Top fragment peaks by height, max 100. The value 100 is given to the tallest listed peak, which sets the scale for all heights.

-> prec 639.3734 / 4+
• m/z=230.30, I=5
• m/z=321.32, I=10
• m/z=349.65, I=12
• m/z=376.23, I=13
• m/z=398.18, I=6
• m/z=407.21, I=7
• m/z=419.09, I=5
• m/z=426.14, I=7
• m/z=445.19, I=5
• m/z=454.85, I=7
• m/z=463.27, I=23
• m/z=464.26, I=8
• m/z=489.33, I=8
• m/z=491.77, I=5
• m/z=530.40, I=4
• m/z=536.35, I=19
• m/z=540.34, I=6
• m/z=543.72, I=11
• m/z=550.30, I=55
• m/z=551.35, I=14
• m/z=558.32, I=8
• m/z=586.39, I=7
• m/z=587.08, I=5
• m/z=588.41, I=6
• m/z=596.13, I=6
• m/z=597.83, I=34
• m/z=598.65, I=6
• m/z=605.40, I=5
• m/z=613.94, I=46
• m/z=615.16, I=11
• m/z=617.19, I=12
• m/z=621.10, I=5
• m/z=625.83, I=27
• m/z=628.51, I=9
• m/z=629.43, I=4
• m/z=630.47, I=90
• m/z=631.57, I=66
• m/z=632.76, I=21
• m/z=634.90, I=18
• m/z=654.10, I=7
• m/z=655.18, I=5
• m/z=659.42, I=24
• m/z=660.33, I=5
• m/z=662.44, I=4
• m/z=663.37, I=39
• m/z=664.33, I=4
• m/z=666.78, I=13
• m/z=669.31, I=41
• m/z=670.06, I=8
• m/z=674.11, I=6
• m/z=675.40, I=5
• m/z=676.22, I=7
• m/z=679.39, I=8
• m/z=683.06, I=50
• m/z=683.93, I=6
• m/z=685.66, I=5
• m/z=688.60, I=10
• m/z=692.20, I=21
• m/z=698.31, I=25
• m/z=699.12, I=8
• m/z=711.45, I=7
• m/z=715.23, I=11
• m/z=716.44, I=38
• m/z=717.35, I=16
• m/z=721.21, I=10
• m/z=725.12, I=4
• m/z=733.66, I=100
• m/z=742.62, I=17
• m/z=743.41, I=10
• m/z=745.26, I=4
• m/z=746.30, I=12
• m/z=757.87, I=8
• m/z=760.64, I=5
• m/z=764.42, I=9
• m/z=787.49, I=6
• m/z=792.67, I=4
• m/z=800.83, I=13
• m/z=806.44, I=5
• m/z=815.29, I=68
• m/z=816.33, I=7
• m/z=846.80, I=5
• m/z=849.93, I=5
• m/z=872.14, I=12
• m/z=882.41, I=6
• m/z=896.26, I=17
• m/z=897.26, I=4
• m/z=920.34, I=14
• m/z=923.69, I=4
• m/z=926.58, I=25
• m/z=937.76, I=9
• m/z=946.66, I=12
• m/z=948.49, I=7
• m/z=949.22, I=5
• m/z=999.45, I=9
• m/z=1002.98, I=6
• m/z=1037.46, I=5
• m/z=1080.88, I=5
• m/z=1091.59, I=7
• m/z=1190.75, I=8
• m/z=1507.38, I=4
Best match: [+229.1629]-AGSITGPLYTHRPPITISSK[+229.1629]
Assignment confidence: almost certain
Also possible: none
Molecular formula: C110[13C]8H194N28[15N]2O32 | Explained intensity: 54% | Bonds covered: 13 of 19 | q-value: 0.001 | Protein: Neurofilament medium polypeptide (NEFM, P07197) | Protein positions: 416-435 | Organism: Homo sapiens | Stretches of unproven order: A1-S3, P7-L8, H11-R12, P13-I15
Identified fragments: y1 = 376.23, b3 = 445.19, y2 = 463.27, y2 isotope = 464.26, y8++ = 536.35, b4-H2O = 540.34, y12+++ = 543.72, y3 = 550.30, y3 isotope = 551.35, b4 = 558.32, b15+++ = 597.83, y14+++ = 613.94, p-H2O++++ = 634.90, b5 = 659.42, b5 isotope = 660.33, y4 = 663.37, b17+++ = 669.31, y10++ = 683.06, b6 = 716.44, b6 isotope = 717.35, y11++ = 733.66, b12++ = 742.62, y5 = 764.42, y12++ = 815.29, b15++ = 896.26, y14++ = 920.34, b8 = 926.58, b16-H2O++ = 937.76, b16++ = 946.66, y15++ = 948.49, y16++ = 999.45, b17++ = 1002.98, b10 = 1190.75

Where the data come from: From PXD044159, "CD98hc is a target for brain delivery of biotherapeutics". In terms of species, the sample is from Homo sapiens. Cleavage enzyme: trypsin. Which instrument and fragmentation? Orbitrap Fusion and CID. Fragment m/z values are accurate only to about 0.5.